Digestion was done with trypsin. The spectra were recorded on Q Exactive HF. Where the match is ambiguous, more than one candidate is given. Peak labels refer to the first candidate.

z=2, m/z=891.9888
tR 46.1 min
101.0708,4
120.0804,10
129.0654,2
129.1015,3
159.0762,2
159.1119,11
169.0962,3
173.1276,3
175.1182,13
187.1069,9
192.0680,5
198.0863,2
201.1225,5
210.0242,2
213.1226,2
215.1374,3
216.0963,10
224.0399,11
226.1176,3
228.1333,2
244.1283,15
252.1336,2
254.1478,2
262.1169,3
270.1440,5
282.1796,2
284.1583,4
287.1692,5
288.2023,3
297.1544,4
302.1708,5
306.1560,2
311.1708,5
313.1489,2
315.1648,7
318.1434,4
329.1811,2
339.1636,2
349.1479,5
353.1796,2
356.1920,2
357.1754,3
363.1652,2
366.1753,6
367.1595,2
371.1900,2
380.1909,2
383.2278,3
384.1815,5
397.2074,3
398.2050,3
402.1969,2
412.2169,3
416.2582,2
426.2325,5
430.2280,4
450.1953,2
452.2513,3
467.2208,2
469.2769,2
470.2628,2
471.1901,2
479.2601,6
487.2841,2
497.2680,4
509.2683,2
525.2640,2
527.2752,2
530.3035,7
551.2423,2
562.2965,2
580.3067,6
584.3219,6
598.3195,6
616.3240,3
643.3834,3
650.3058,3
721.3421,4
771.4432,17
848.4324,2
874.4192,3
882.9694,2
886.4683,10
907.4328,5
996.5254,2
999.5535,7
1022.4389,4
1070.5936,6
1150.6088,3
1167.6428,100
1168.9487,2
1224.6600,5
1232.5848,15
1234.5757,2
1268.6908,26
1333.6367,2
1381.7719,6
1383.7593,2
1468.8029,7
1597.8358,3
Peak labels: 101.0708 is immonium Q; 129.0654 is int(GA); 159.0762 is int(AS); 159.1119 is a2; 169.0962 is b2-H2O; 173.1276 is int(SL-CO); 175.1182 is y1; 187.1069 is b2; 198.0863 is int(GAS-H2O); 201.1225 is int(SL); 215.1374 is int(LT); 216.0963 is int(GAS); 226.1176 is b3-H2O; 228.1333 is int(IN); 244.1283 is b3; 252.1336 is int(TPA-H2O); 270.1440 is int(TPA); 282.1796 is int(PAL); 284.1583 is int(SLT-H2O); 287.1692 is a4; 288.2023 is y2; 297.1544 is b4-H2O; 302.1708 is int(SLT); 315.1648 is b4; 329.1811 is int(GASL); 356.1920 is int(QIN); 357.1754 is int(LDQ); 383.2278 is int(LTPA); 384.1815 is b5-H2O; 397.2074 is int(PALD); 402.1969 is b5; 416.2582 is y3; 469.2769 is int(INQI); 497.2680 is b6-H2O; 525.2640 is int(PALDQ); 530.3035 is y4; 584.3219 is y10++; 598.3195 is b7-H2O; 616.3240 is b7; 643.3834 is y5; 771.4432 is y6; 886.4683 is y7; 999.5535 is y8; 1070.5936 is y9; 1150.6088 is y10-NH3; 1167.6428 is y10; 1268.6908 is y11; 1381.7719 is y12; 1468.8029 is y13
Best match: SVGASLTPALDQINQIR
ID confidence: 99%
Modified residues: none
Elemental formula: C76H131N23O26
Precursor error: -0.3 ppm
Explained intensity: 67%
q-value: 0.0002
Apparently also in the isolation window: STFNTPIDWATSSAER (2+, m/z 891.92): 450.1953 is b4; 551.2423 is b5; 650.3058 is y6; 721.3421 is y7; 1232.5848 is y11; 1234.5757 is b11; 1333.6367 is y12